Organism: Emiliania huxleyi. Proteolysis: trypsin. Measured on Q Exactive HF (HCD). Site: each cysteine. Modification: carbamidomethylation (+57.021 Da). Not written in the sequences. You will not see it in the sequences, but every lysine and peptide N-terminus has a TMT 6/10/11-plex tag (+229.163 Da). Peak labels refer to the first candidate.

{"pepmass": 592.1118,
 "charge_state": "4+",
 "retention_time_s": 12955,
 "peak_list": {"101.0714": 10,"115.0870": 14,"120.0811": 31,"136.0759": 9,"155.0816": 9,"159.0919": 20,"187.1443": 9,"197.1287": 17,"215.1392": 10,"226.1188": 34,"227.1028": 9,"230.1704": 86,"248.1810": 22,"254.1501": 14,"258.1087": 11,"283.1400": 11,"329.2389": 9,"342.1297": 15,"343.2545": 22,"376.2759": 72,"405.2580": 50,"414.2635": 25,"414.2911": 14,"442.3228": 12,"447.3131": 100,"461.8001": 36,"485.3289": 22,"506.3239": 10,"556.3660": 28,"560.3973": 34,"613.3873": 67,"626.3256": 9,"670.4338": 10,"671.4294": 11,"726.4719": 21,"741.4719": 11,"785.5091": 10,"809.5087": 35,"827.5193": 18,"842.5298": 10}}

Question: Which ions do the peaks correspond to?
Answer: 376.28 is y1 | 447.31 is y2 | 560.40 is y3 | 785.51 is y5 | 842.53 is y6 | 343.25 is b1 | 414.29 is b2 | 485.33 is b3 | 556.37 is b4 | 613.39 is b5 | 726.47 is b6 | 827.52 is b7 | 671.43 is y4-NH3 | 809.51 is b7-H2O | 155.08 is int GP | 187.14 is int IT-CO | 197.13 is int IT-H2O | 215.14 is int IT | 226.12 is int PQ | 258.11 is int AEG | 283.14 is int GPQ | 101.07 is immonium Q | 230.17 is whole tag

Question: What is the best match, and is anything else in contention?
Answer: LAAAGITIAAEGALAGPQIAK (near certain, 99%)